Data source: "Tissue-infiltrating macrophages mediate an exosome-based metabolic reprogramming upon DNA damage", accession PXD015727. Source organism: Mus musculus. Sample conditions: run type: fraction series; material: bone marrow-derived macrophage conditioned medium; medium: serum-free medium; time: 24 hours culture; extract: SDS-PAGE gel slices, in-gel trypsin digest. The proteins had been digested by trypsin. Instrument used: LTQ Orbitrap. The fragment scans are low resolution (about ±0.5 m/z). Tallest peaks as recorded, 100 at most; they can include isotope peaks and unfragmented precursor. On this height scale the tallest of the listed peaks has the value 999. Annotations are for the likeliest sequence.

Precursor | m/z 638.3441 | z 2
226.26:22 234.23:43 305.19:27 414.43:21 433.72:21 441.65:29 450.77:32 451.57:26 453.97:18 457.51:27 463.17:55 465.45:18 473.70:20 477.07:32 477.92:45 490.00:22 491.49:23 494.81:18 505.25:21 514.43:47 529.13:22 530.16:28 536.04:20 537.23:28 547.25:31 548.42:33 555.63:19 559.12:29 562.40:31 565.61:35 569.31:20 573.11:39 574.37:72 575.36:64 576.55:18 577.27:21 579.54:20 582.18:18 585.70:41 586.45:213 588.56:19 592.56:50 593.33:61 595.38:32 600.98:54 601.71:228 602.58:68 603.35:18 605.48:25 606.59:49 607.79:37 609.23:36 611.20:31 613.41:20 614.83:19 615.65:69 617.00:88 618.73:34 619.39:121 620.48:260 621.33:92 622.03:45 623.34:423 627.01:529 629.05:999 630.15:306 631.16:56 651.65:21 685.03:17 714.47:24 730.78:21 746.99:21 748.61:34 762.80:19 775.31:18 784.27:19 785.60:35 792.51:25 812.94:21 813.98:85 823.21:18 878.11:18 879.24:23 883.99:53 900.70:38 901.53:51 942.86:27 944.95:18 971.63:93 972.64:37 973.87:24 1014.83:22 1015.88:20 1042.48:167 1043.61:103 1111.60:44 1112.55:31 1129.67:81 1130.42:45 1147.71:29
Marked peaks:
  234.23 y2
  305.19 y3
  463.17 y5
  562.40 y6
  627.01 b5
  971.63 b9
  1042.48 b10
  1129.67 b11
  901.53 y9-NH3
  609.23 b5-H2O
  1111.60 b11-H2O
  629.05 parent-H2O^2
  972.64 b9 13C
  1043.61 b10 13C
Likeliest peptide: [Carbamidomethyl]-NGERISVSAASK (0.60)
Precursor neutral mass: 1274.674 Da